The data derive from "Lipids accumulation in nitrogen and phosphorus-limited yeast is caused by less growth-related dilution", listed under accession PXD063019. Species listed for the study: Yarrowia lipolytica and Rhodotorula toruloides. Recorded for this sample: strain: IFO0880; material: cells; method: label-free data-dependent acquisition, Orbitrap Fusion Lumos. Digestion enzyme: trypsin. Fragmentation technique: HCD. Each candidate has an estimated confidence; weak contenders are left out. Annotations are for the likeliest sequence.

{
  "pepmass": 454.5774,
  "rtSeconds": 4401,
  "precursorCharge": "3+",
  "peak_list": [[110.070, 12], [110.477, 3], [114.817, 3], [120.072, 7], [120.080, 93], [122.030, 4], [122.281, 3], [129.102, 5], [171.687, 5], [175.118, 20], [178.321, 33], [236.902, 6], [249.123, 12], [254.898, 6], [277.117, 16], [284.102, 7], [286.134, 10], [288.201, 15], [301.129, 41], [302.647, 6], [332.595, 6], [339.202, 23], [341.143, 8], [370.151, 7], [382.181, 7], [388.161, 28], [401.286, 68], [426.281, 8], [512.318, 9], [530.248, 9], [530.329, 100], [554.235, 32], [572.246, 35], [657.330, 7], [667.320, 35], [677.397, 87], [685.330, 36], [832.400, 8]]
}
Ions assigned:
| m/z | ion |
|---|---|
| 175.12 | y1 +R |
| 288.20 | y2 +I |
| 401.29 | y3 +L |
| 530.33 | y4 +E |
| 677.40 | y5 +F |
| 339.20 | y5²⁺ |
| 301.13 | b2 +YH |
| 388.16 | b3 +S |
| 572.25 | b5 +PS |
| 685.33 | b6 +I |
| 832.40 | b7 +F |
| 512.32 | y4-H2O |
| 370.15 | b3-H2O |
| 554.24 | b5-H2O |
| 667.32 | b6-H2O |
| 657.33 | a6 |
| 249.12 | int. FE-CO |
| 277.12 | int. FE |
| 110.07 | imm. H |
| 120.08 | imm. F |
Proposed peptides:
  YHSPSIFELIR (prob. 99%)
Modified residues: none | Elemental formula: C64H96N16O17 | Mass error: -2.6 ppm | Explained intensity: 83% | Bond coverage: 8 of 10 | Residues the ladder does not order: Y1-H2, P4-S5